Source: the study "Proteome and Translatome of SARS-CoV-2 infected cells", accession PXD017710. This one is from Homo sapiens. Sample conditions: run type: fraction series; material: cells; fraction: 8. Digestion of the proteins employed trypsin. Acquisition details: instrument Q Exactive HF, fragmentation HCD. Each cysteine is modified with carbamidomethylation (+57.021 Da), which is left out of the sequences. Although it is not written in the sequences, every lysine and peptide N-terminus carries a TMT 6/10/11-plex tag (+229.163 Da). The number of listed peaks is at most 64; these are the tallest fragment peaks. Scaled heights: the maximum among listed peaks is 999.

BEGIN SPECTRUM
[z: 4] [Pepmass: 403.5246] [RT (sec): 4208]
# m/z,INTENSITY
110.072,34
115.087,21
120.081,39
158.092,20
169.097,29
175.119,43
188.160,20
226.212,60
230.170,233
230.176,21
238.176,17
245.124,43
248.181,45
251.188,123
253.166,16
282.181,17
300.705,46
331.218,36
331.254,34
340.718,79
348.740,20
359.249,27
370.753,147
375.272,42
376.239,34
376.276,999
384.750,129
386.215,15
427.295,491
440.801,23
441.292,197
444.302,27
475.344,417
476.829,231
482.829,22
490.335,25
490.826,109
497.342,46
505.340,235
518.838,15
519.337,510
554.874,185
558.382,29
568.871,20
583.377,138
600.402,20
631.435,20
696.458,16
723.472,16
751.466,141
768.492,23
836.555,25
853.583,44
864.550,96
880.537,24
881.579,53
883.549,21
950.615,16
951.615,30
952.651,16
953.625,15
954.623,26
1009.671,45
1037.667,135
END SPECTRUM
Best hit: TLRPALVGVVK (prob. 99%)
Formula: C69[13C]8H137N17[15N]2O17; Precursor mass error: +2.7 ppm; Residues whose order the peaks leave open: P4-A5
Fragment annotation:
y1: 376.276
y2: 475.344
y2²⁺: 238.176
y4: 631.435
b1: 331.218
b2: 444.302
b3: 600.402
b3²⁺: 300.705
b5: 768.492
b5²⁺: 384.750
b6: 881.579
b6²⁺: 441.292
b7²⁺: 490.826
b8: 1037.667
b8²⁺: 519.337
b9²⁺: 568.871
y1-NH3: 359.249
b3-NH3: 583.377
b4-NH3²⁺: 340.718
b5-NH3: 751.466
b5-NH3²⁺: 376.239
b6-NH3: 864.550
a6: 853.583
a8: 1009.671
PA internal: 169.097
PAL internal: 282.181
intact tag: 230.170